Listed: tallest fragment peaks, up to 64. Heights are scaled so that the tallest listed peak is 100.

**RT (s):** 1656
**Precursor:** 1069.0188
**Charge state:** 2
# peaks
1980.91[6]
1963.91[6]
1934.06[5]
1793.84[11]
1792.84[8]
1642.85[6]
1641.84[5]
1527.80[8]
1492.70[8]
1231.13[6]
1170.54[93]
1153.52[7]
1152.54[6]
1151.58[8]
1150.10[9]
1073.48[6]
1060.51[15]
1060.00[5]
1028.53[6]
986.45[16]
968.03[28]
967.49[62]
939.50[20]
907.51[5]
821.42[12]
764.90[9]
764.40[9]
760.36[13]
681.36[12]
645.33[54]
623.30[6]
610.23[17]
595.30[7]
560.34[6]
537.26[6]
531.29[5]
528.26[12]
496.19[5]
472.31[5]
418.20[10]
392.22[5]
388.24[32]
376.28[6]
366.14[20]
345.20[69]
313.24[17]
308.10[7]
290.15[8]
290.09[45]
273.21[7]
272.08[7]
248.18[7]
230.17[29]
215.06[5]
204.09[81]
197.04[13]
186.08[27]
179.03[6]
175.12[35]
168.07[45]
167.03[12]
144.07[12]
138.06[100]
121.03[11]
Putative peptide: (+229.16)-DC(+47.98)NK(+229.16)PSPEDNIQDR - 90%
PTMs: a TMT 6/10/11-plex tag on the N-terminus, trioxidation on C2 and a TMT 6/10/11-plex tag on K4; Elemental formula: C80[13C]8H143N23[15N]2O34S; Precursor mass error: +3.3 ppm; Intensity explained: 49%; Backbone bonds with an ion: 12 of 13; Neutral mass: 2136.023 Da
Annotation:
y1+ 175.12
tag ion 230.17
y2+ 290.15
b1+ 345.20
y3+ 418.20
internal NK(+229.16) 472.31
b2+ 496.19
y4+ 531.29
b3+ 610.23
internal C(+47.98)NK(+229.16) 623.30
y5+ 645.33
y6+ 760.36
y11++ 764.40
y11++ isotope 764.90
y12++ 821.42
a4+ 939.50
b4+ 967.49
y8+ 986.45
prec-H2O++ 1060.00
prec-NH3++ 1060.51
y9+ 1073.48
b6+ 1151.58
y10-NH3+ 1153.52
y10+ 1170.54
b9+ 1492.70
y11+ 1527.80
y12+ 1641.84
y12+ isotope 1642.85
y13+ 1792.84
y13+ isotope 1793.84

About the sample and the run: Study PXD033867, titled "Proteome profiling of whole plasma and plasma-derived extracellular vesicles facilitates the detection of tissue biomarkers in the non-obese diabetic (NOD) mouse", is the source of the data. The sample comes from Mus musculus. Recorded for this sample: strain: NOD; fraction: HiRIEF fraction 02. Protein cleavage by trypsin. Mass spectrometer Q Exactive HF, fragmentation HCD.